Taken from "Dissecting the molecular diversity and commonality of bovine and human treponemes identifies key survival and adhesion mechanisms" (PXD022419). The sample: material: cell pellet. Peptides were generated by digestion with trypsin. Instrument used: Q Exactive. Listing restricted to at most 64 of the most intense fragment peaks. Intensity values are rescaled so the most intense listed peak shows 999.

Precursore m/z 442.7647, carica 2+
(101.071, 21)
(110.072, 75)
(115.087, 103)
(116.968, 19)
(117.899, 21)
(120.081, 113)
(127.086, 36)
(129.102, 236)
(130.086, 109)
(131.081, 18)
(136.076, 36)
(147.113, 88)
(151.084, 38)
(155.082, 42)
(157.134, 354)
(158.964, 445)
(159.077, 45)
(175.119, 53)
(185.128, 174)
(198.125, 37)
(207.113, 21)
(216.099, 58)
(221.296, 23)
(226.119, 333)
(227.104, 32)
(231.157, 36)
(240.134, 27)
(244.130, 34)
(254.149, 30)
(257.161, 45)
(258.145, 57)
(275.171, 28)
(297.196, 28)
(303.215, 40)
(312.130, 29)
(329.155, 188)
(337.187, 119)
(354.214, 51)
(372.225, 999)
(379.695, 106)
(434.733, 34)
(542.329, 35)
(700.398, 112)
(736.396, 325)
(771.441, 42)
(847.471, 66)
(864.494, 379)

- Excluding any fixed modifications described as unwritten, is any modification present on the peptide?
  Negative.

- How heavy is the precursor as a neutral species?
  Taking the proton mass 1.00728 off the m/z and then multiplying by 2 gives 883.515 Da.

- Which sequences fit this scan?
  IASAGLPQK (prob. 99%)

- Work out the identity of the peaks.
  147.113 -> y1, 275.171 -> y2, 372.225 -> y3, 542.329 -> y5, 700.398 -> y7, 771.441 -> y8, 185.128 -> b2, 129.102 -> y1-H2O, 130.086 -> y1-NH3, 257.161 -> y2-H2O, 258.145 -> y2-NH3, 354.214 -> y3-H2O, 254.149 -> b3-H2O, 157.134 -> a2, 216.099 -> internal SAG, 101.071 -> immonium Q

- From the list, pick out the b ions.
  b2.

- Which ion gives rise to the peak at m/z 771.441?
  mz=771.441; ion=y8; description=the last 8 residues (ASAGLPQK), charge 1+

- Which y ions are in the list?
  y1, y2, y3, y5, y7 and y8.